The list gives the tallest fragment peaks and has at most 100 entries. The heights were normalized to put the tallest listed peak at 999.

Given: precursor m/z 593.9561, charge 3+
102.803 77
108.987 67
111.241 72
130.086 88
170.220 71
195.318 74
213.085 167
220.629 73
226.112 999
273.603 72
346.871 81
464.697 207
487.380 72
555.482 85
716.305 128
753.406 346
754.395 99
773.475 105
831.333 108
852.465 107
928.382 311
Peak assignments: 753.406 b8 | 928.382 y8 | 464.697 y8 2+ | 716.305 y6 | 831.333 y7 | 852.465 b9 | 130.086 y1-NH3
Assignment: GFGHIGIAVPDVYSAC(+45.99)K [90%]
Modified residues: methylthio (MMTS) blocking on C16
Calculated mass: 1778.8484 Da
Explained intensity: 38%
Backbone bonds with an ion: 4 of 16
Source protein: Lactoylglutathione lyase (GLO1, Q04760)
Protein positions: 124-140
Taxon: Homo sapiens
Order not shown by the fragments: G1-A8, V12-K17

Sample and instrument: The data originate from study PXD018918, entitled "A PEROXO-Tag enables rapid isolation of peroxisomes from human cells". The sample material stems from Homo sapiens. Sample conditions: strain: HEK293T; material: whole-cell lysate; extract: none (whole-cell digest); pool: Control-PEROXO and HA-PEROXO cells combined, high pH fractionated. The sample was digested using trypsin. Mass spectrometer used: Q Exactive HF-X.